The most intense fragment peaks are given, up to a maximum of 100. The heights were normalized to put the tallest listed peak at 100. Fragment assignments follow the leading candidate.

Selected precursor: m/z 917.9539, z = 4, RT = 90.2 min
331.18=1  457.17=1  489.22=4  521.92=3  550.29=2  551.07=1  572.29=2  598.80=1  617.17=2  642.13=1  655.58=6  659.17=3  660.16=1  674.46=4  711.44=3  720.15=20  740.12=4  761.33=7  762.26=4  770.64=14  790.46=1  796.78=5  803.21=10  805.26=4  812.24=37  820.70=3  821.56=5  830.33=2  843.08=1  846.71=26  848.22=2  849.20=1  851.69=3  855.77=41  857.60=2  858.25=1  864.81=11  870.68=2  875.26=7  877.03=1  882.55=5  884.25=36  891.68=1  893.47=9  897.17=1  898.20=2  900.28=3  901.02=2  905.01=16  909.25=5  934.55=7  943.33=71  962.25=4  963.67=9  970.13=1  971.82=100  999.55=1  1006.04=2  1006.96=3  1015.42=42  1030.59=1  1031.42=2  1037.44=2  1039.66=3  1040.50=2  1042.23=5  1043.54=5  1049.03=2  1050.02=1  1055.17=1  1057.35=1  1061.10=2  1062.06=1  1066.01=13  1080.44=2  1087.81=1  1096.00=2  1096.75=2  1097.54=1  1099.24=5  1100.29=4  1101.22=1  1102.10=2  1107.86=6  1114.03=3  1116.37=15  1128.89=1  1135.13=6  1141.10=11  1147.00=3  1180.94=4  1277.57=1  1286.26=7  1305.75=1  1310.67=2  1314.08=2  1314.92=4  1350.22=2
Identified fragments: 489.22 is y5+ | 674.46 is y8+ +GGA | 761.33 is y9+ +S | 943.33 is y21++ | 971.82 is y22++ +G | 1015.42 is y23++ +S | 1066.01 is y24++ +T | 1116.37 is y25++ +T | 1314.08 is y29++ | 572.29 is b4+ | 720.15 is b13++ | 770.64 is b14++ +T | 864.81 is b16++ +TS | 1039.66 is b20++ | 1310.67 is b26++ | 762.26 is y9+ iso1
Sequence: (+229.16)-GAVDSPSQAGPLETTSGPPVLGGNSNSNSSGGAGTVGR
Estimated confidence: 99%
Modifications: a TMT 6/10/11-plex tag on the N-terminus | Elemental formula: C147[13C]4H247N46[15N]O59 | Share of listed intensity explained: 45% | Bonds covered: 12 of 37 | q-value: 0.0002 | Source protein: SH2B adapter protein 1 (Sh2b1, Q91ZM2) | Protein positions: 174-211

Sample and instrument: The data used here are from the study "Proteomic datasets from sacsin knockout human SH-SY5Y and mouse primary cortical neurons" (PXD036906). The sample originates from Mus musculus. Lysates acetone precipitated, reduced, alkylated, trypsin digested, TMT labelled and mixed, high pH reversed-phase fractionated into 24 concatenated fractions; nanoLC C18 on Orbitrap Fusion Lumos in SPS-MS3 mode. Protein cleavage by trypsin. Fragmentation by CID. Fragment m/z values are accurate only to about 0.5.